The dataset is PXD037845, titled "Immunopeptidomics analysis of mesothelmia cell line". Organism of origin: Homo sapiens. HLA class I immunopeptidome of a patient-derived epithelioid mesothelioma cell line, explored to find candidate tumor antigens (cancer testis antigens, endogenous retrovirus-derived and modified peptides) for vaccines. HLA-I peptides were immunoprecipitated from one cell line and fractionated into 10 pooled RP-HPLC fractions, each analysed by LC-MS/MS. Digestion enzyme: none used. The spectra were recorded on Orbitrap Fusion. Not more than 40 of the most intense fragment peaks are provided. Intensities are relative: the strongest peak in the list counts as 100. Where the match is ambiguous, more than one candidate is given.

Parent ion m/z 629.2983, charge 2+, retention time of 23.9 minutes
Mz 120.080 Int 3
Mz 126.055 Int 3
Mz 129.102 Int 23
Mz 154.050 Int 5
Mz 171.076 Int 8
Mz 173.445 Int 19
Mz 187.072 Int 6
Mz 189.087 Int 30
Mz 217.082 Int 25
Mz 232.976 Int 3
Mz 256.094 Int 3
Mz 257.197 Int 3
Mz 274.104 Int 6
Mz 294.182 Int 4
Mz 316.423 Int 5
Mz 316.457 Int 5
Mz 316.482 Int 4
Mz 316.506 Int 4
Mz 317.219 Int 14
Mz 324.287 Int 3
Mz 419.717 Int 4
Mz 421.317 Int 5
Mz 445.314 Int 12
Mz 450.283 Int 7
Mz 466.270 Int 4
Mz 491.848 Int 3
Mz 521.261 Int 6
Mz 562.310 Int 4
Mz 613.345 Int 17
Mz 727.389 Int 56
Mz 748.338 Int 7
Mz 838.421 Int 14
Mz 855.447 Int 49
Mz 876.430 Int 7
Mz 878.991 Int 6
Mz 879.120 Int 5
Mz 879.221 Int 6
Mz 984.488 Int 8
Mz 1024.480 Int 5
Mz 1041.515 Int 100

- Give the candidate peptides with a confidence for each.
  SEGEQNYRKF - confident, 99%

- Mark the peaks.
  120.080 [imm F], 187.072 [int. EG], 189.087 [a2], 217.082 [b2], 256.094 [b3-H2O], 274.104 [b3], 294.182 [y2], 419.717 [y6-NH3²⁺], 450.283 [y3], 521.261 [y8²⁺], 562.310 [int. NYRK], 613.345 [y4], 727.389 [y5], 838.421 [y6-NH3], 855.447 [y6], 984.488 [y7], 1024.480 [y8-NH3], 1041.515 [y8]

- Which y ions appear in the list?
  y2, y3, y4, y5, y6, y7 and y8.

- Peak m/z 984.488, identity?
  The m/z 984.488 peak is y7, meaning the last 7 residues (EQNYRKF), charge 1+.